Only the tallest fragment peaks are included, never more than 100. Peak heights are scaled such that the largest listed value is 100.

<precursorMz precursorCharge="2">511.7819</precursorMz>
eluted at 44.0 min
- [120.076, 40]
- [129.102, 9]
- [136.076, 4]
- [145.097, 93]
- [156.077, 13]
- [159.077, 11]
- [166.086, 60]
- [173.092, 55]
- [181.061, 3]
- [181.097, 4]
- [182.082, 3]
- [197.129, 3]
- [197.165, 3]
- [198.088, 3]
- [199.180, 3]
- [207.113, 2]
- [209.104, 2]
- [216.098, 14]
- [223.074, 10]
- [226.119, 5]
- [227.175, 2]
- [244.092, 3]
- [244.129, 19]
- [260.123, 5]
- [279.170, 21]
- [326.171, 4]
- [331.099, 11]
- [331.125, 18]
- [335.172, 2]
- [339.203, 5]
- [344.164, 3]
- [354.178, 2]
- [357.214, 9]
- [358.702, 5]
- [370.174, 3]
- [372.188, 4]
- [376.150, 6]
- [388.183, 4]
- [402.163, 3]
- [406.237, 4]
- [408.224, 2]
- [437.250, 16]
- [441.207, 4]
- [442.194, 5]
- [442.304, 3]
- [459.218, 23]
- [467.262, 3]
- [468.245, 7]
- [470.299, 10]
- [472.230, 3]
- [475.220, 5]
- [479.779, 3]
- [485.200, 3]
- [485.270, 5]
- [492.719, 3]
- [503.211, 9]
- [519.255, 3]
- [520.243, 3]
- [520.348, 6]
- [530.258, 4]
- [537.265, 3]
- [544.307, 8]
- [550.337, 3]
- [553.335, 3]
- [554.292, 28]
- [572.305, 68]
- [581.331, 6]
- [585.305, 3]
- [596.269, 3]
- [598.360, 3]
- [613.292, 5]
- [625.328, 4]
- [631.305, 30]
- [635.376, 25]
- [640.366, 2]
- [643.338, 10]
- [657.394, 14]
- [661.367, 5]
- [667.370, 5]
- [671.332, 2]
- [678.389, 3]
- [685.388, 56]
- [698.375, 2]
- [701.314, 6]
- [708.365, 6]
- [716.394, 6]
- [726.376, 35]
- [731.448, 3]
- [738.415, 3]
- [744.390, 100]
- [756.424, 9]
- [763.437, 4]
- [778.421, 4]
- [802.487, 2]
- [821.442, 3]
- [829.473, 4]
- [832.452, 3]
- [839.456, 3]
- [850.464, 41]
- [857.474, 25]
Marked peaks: a2 at 145.097, int(AS) at 159.077, y1 at 166.086, b2 at 173.092, int(SQ-H2O) at 198.088, int(IL-CO) at 199.180, int(SQ) at 216.098, int(IL) at 227.175, int(QD) at 244.092, int(DK) at 244.129, b3 at 260.123, y2 at 279.170, int(SQD) at 331.125, int(DKI) at 357.214, b4-H2O at 370.174, int(QDK) at 372.188, b4 at 388.183, int(ASQD) at 402.163, int(SQDK) at 459.218, int(DKIL) at 470.299, b5-H2O at 485.200, int(QDKI) at 485.270, b5 at 503.211, y4 at 520.348, b6-H2O at 613.292, b6 at 631.305, y5 at 635.376, a7 at 716.394, b7-H2O at 726.376, b7 at 744.390, y6 at 763.437, a8 at 829.473, y7-H2O at 832.452, b8-H2O at 839.456, y7 at 850.464, b8 at 857.474
Proposed sequence: TASQDKILF
Reliability: 99%
Other candidates: -
PTMs: none; Elemental formula: C46H75N11O15; Precursor mass error: +4.7 ppm; Intensity explained: 58%; Cleavages seen: 7 of 8; Species: Homo sapiens; Precursor neutral mass: 1021.549 Da; Order not fixed by the main ion series: T1-A2

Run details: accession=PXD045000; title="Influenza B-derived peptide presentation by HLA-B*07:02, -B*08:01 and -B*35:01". The sample was sourced from Homo sapiens. Sample conditions: strain: C1R.B*35:01; material: B-lymphoblastoid cells; genotype: transfected with HLA-B*35:01; treatment: uninfected; extract: HLA class I peptides immunopurified with W6/32 antibody; fraction: pool 1. No enzymatic digestion preceded the measurement of these peptides. MS used: Q Exactive.